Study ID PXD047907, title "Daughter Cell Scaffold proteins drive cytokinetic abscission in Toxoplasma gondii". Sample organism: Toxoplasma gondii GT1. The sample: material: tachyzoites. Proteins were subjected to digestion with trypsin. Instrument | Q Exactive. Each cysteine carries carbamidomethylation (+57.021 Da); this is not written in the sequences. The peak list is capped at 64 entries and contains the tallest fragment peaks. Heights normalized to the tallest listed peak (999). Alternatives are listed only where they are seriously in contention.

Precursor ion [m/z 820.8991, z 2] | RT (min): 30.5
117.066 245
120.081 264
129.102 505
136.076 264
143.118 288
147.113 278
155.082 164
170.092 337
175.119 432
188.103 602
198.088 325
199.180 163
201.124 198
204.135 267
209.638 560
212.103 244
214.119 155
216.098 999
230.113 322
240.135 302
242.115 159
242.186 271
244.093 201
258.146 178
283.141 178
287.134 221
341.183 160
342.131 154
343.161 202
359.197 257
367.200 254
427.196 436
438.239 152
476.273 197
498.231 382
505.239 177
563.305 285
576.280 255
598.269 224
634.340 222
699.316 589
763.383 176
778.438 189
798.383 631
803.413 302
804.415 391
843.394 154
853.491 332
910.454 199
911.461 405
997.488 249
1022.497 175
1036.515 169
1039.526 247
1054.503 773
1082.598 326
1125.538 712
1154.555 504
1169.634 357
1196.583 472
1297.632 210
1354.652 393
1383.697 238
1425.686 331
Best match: ASVTQDQIVTCAYGK
P(correct): 99%
Mods: only the fixed ones; Chemical formula: C69H113N19O25S; Precursor error: -2.4 ppm; Bonds covered: 12 of 14; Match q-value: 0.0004; Order not fixed by the main ion series: A1-V3
Labelled peaks: [(147.113, "y1"), (204.135, "y2"), (367.200, "y3"), (438.239, "y4"), (598.269, "y5"), (699.316, "y6"), (798.383, "y7"), (911.461, "y8"), (1039.526, "y9"), (1154.555, "y10"), (258.146, "b3"), (359.197, "b4"), (129.102, "y1-H2O"), (1022.497, "y9-NH3"), (240.135, "b3-H2O"), (341.183, "b4-H2O"), (136.076, "immonium Y")]